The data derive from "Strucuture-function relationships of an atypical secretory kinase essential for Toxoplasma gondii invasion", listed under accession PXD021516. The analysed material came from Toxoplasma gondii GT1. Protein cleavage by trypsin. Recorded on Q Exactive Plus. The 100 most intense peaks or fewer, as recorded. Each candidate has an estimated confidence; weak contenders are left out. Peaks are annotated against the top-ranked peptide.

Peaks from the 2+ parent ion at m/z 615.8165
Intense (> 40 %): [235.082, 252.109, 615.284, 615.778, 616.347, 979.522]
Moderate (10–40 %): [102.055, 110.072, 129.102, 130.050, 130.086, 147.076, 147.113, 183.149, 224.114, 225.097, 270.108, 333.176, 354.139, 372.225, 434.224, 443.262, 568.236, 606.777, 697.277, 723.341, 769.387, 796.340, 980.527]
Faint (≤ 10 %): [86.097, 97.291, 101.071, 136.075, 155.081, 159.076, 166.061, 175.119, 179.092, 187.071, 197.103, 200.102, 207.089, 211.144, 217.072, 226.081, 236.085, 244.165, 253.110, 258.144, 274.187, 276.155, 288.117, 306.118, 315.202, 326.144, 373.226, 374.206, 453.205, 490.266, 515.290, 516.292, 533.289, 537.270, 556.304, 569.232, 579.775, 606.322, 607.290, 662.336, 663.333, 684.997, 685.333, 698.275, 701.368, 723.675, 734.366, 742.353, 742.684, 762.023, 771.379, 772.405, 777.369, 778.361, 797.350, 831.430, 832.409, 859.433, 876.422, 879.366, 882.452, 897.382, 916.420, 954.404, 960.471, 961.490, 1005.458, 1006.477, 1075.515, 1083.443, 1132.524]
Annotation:
mz,ion
147.113,y1
315.202,y3
372.225,y4
443.262,y5
606.322,y6
769.387,y7
979.522,y9
490.266,y9 2+
252.109,b2
129.102,y1-H2O
130.086,y1-NH3
235.082,b2-NH3
224.114,a2
155.081,internal GP
183.149,internal PI-CO
211.144,internal PI
374.206,internal PIY
537.270,internal PIYY
86.097,imm(L/I)
110.072,imm(H)
136.075,imm(Y)
236.085,b2-NH3 isotope
253.110,b2 isotope
373.226,y4 isotope
980.527,y9 isotope
Leading candidate: NHPIYYAGPAK
Match probability: 0.99
Modifications: none | Chemical formula: C58H83N15O15 | Monoisotopic mass: 1229.6193 Da | Matched intensity: 43% | Bonds covered: 7 of 10 | Organism: Toxoplasma gondii | Order not shown by the fragments: N1-H2, P3-I4, P9-A10